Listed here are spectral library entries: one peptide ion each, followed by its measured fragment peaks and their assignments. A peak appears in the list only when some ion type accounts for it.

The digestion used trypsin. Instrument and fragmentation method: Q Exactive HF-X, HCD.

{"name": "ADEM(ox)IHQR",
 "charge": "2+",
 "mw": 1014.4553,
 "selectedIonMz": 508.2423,
 "msms": [[102.057, 34.6, "immonium E"], [110.073, 45.6, "immonium H"], [159.079, 20.0, "a(2)"], [175.121, 84.7, "y(1)"], [187.074, 47.4, "b(2)"], [303.182, 51.8, "y(2)"], [316.119, 23.0, "b(3)"], [350.688, 20.6, "y(5)²⁺"], [406.202, 27.0, "y(6)-H2O²⁺"], [415.210, 34.3, "y(6)²⁺"], [440.241, 82.9, "y(3)"], [463.157, 19.6, "b(4)"], [472.720, 34.7, "y(7)²⁺"], [476.243, 100.0, "prec-CH4SO²⁺"], [553.329, 44.9, "y(4)"], [700.362, 22.2, "y(5)"]]}
Confidence: 0.99

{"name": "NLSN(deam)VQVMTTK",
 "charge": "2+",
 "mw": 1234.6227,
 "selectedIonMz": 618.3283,
 "msms": [[129.104, 74.8, "y(1)-H2O"], [130.088, 20.9, "y(1)-NH3"], [147.115, 50.0, "y(1)"], [200.142, 100.0, "a(2)"], [228.137, 32.0, "b(2)"], [315.169, 12.5, "b(3)"], [349.212, 8.9, "y(3)"], [480.252, 13.7, "y(4)"], [579.327, 10.3, "y(5)"], [609.318, 9.0, "prec-H2O²⁺"], [609.801, 10.4, "prec-NH3²⁺"], [707.388, 12.3, "y(6)"], [921.486, 14.3, "y(8)"], [1008.518, 50.8, "y(9)"]]}
Confidence: 0.95

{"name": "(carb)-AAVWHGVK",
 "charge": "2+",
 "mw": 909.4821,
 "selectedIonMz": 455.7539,
 "msms": [[110.073, 23.3, "immonium H"], [115.052, 74.8, "b(1)"], [129.104, 52.0, "y(1)-H2O"], [130.088, 32.1, "y(1)-NH3"], [147.115, 54.1, "y(1)"], [186.090, 72.8, "b(2)"], [303.207, 30.3, "y(3)"], [363.212, 41.8, "y(6)²⁺"], [398.731, 22.5, "y(7)²⁺"], [440.267, 46.9, "y(4)"], [626.349, 100.0, "y(5)"], [725.419, 50.8, "y(6)"], [796.456, 34.0, "y(7)"]]}
Confidence: 0.85